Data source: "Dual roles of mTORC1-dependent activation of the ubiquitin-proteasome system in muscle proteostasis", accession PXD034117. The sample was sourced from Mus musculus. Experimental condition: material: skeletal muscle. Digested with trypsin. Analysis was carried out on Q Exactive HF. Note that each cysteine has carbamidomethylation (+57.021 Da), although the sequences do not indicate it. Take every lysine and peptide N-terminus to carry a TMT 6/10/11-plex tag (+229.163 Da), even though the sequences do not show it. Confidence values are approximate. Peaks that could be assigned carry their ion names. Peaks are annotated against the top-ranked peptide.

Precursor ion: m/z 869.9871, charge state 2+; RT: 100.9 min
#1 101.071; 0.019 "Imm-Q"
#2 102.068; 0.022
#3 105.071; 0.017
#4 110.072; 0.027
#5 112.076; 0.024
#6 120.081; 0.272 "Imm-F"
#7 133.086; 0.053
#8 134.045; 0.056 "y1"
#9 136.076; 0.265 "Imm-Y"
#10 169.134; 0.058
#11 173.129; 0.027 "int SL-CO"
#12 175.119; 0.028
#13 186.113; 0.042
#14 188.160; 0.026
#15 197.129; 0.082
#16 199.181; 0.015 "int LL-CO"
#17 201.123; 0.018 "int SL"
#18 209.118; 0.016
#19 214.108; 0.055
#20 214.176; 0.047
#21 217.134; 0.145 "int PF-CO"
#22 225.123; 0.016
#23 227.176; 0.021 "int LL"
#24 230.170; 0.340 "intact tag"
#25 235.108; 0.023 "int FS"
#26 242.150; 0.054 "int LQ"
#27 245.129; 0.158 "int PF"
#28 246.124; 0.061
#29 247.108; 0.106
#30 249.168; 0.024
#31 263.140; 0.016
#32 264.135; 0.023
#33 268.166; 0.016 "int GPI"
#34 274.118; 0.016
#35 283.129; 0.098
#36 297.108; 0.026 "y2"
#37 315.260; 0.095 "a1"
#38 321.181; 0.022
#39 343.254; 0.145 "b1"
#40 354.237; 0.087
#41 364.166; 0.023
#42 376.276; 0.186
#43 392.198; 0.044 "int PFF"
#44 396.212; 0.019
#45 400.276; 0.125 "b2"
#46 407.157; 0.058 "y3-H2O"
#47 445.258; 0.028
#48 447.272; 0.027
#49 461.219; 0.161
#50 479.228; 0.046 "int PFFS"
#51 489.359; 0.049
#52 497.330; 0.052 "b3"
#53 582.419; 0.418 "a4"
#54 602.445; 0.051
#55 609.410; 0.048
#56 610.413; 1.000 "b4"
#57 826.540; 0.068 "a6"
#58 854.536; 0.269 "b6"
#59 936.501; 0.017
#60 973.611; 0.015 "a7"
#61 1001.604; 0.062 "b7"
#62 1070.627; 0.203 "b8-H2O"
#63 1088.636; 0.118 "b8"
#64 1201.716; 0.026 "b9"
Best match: LGPIPFFSLLQYD
Confidence in the match: 99%
Alternatives: none found
Formula: C83[13C]4H128N15[15N]O21; Precursor mass error: +3.0 ppm; Matched intensity: 73%; Cleavages seen: 10 of 12; Protein match: Adenine phosphoribosyltransferase (Aprt, P08030); Residues: 168-180; Precursor neutral mass: 1737.960 Da; Order not shown by the fragments: P5-F6, L10-Q11